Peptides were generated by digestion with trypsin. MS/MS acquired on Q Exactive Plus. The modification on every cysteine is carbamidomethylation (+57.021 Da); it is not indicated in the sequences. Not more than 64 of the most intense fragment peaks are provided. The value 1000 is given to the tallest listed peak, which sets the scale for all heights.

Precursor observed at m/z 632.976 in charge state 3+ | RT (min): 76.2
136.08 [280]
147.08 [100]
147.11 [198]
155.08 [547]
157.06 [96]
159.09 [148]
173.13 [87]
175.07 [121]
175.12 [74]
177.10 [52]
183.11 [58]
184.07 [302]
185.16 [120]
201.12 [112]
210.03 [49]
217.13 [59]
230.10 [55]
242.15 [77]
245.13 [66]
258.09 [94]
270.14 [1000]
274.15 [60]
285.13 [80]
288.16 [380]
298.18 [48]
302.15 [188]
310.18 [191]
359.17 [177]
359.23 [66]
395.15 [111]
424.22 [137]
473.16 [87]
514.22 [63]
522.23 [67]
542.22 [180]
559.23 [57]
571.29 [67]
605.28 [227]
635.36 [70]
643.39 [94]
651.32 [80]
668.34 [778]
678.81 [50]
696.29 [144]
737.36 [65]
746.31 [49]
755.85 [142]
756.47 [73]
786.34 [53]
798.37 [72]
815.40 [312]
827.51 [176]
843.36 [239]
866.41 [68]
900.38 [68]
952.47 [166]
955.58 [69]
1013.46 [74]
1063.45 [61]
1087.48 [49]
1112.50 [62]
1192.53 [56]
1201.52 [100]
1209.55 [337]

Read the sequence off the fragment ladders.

For the precursor at m/z 632.976 in charge state 3+, the neutral mass is 1895.906 Da.

y ladder from the C-terminus, baseline water + proton = 19.018:
y1 147.11: +128.09 = K
y2 310.18: +163.07 = Y
y3 424.22: +114.04 = N
y4 571.29: +147.07 = F
y5 668.34: +97.05 = P
y6 815.40: +147.06 = F
y7 952.47: +137.07 = H
y8 1112.50: +160.03 = C(+57.02)
y9 1209.55: +97.05 = P
Last y -> MH+ (whole peptide): 687.36 = an open gap

From the N-terminus, the b series, with one proton (1.007) as its origin:
b2 175.07: +174.06 = a gap consistent with S + S
b3 288.16: +113.09 = L/I

b 288.16 plus y 1209.55 differs from the neutral mass plus two protons by 400.21 = an open gap

So far the sequence reads [174.06 Da]L[400.21 Da]PCHFPFNYK, with masses in place of the unread parts. Leu and Ile weigh the same, so both are written L.

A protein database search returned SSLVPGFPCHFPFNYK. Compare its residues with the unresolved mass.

174.06 Da is SS, whose residues add up to 174.064.
400.21 Da is VPGF, whose residues add up to 400.211.
Its calculated mass is 1895.903 Da, and the precursor gives 1895.906.

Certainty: 99%
Annotation:
ion	m/z
y1	147.11
y2	310.18
y3	424.22
y4	571.29
y5	668.34
y6	815.40
y7	952.47
y8	1112.50
y9	1209.55
y9²⁺	605.28
y10²⁺	678.81
y12²⁺	755.85
b2	175.07
b3	288.16
b13²⁺	737.36
y5-NH3	651.32
y9-NH3	1192.53
b2-H2O	157.06
b3-H2O	270.14
a2	147.08
int(PG)	155.08
int(SL-CO)	173.13
int(SL-H2O)	183.11
int(SL)	201.12
int(FP-CO)	217.13
int(PC-CO)	230.10
int(FP)	245.13
int(PC)	258.09
int(HF)	285.13
int(PGF)	302.15
int(PFN)	359.17
int(PCH)	395.15
int(FPCH)	542.22
int(PGFPC)	559.23
int(PGFPCH)	696.29
int(PCHFPF)	786.34
immonium Y	136.08